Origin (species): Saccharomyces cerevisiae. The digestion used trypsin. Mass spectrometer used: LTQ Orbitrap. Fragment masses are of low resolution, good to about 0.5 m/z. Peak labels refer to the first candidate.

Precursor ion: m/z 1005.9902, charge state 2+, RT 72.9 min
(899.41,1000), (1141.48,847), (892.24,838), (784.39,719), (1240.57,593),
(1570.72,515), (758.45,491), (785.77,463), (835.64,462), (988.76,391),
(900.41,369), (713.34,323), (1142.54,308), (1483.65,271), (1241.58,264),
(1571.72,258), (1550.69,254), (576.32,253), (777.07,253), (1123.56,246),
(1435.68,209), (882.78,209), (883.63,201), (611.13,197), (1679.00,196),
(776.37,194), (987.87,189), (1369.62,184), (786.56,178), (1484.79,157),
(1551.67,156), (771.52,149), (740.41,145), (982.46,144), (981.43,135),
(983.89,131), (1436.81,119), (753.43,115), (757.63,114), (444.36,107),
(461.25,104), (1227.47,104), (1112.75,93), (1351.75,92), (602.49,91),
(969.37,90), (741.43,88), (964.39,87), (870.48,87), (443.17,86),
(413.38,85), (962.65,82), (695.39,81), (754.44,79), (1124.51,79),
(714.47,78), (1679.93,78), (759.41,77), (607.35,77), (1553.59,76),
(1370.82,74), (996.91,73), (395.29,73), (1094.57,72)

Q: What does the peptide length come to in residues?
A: 17 residues long.

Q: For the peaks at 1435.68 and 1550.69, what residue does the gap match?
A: Taking the difference yields 115.01, in agreement with aspartate (D), residue mass 115.03.

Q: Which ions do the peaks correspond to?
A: 413.38 a4+; 443.17 y3-H2O+; 461.25 y3+; 576.32 y4+; 695.39 y5-H2O+; 713.34 y5+; 714.47 y5+ 13C; 753.43 b7-H2O+; 771.52 b7+; 784.39 y6+; 785.77 y13++; 835.64 y14++; 870.48 b8+; 892.24 y15++; 899.41 y7+; 900.41 y7+ 13C; 981.43 b9-H2O+; 982.46 b9-NH3+; 996.91 prec-H2O++; 1094.57 b10-H2O+; 1123.56 y9-H2O+; 1141.48 y9+; 1142.54 y9+ 13C; 1227.47 b11+; 1240.57 y10+; 1241.58 y10+ 13C; 1369.62 y11+; 1435.68 b13+; 1436.81 b13+ 13C; 1483.65 y12+; 1484.79 y12+ 13C; 1550.69 b14+; 1551.67 b14+ 13C; 1553.59 y13-NH3+; 1570.72 y13+; 1571.72 y13+ 13C

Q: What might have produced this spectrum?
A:
  IDIVSNEVEIDAHDQWK (99%)

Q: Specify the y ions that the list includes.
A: y3, y4, y5, y6, y7, y9, y10, y11, y12, y13, y14 and y15.

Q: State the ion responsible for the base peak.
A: The ion at m/z 899.41 is y7+, corresponding to the last 7 residues (DAHDQWK), charge 1+.

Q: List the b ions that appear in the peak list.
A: b7, b8, b11, b13 and b14.